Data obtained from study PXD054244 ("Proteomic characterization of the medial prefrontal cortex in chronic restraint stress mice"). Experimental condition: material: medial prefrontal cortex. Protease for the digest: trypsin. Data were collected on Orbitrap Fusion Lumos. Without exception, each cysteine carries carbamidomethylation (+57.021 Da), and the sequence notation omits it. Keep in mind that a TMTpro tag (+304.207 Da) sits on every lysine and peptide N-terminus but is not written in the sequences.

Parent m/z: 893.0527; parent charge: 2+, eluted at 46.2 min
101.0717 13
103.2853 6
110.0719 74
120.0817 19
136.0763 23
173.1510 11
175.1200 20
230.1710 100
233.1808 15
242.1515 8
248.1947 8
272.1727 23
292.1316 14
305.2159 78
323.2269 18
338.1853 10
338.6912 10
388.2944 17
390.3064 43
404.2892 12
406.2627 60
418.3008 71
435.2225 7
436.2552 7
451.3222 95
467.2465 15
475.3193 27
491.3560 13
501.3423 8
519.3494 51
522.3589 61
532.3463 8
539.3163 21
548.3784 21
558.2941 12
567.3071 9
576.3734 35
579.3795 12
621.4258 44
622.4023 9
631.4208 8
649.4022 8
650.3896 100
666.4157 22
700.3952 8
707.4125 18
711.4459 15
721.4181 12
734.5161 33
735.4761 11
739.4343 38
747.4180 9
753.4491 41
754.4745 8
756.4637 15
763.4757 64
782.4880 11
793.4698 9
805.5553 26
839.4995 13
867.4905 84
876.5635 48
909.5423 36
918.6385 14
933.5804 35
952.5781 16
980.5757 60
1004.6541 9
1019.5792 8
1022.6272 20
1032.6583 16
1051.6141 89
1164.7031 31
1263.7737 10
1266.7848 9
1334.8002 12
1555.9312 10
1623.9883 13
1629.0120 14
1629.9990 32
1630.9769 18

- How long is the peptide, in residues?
  Number of residues: 11.

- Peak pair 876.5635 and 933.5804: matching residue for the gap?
  A difference of 57.0169 is observed; it matches glycine (G), residue mass 57.0215.

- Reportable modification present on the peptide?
  Nope.

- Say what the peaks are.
  101.0717 → immonium Q
305.2159 → tag ion
406.2627 → b1
451.3222 → y1
491.3560 → a2
501.3423 → b2-H2O
519.3494 → b2
579.3795 → y2
622.4023 → a3
650.3896 → b3
666.4157 → y3
735.4761 → a4
753.4491 → y4
763.4757 → b4
876.5635 → b5
909.5423 → y6
933.5804 → b6
1004.6541 → a7
1022.6272 → y7
1032.6583 → b7

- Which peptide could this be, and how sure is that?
  1) TIMLLGVSSQK | fairly high

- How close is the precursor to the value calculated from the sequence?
  The computed m/z is 893.0436; the error is therefore +10.2 ppm.

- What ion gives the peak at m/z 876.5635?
  m/z 876.5635 represents b5, namely the first 5 residues (TIMLL), charge 1+.

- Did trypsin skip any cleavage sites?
  None present.